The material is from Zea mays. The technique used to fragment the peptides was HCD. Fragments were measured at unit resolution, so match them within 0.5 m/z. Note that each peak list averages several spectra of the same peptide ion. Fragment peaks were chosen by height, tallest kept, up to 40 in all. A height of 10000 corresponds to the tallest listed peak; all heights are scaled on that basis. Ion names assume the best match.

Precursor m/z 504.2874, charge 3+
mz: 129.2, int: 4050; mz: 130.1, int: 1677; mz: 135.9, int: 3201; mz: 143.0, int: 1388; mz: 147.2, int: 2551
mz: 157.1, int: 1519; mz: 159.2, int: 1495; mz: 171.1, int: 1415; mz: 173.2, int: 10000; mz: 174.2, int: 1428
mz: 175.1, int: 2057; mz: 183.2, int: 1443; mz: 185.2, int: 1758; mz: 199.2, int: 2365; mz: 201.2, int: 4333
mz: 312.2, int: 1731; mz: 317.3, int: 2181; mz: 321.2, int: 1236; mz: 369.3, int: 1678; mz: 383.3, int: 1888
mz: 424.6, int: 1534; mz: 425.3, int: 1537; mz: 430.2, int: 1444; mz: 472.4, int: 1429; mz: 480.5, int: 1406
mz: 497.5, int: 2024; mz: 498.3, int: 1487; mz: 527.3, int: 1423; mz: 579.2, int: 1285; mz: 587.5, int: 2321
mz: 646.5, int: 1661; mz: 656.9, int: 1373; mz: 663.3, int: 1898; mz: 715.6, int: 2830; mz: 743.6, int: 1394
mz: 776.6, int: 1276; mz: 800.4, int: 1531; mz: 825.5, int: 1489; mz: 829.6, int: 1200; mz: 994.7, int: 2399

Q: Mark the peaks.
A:
147.2  y1
317.3  y3
159.2  y3++
646.5  y6
743.6  y7
800.4  y8
201.2  b2
129.2  y1-H2O
497.5  y10-H2O++
183.2  b2-H2O
369.3  b4-H2O
173.2  a2
472.4  a5

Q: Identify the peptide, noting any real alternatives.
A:
- TVVSIPNGPSELAVK | 0.99

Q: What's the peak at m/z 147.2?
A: mz=147.2; ion=y1; description=the last residue (K), charge 1+

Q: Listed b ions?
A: b2.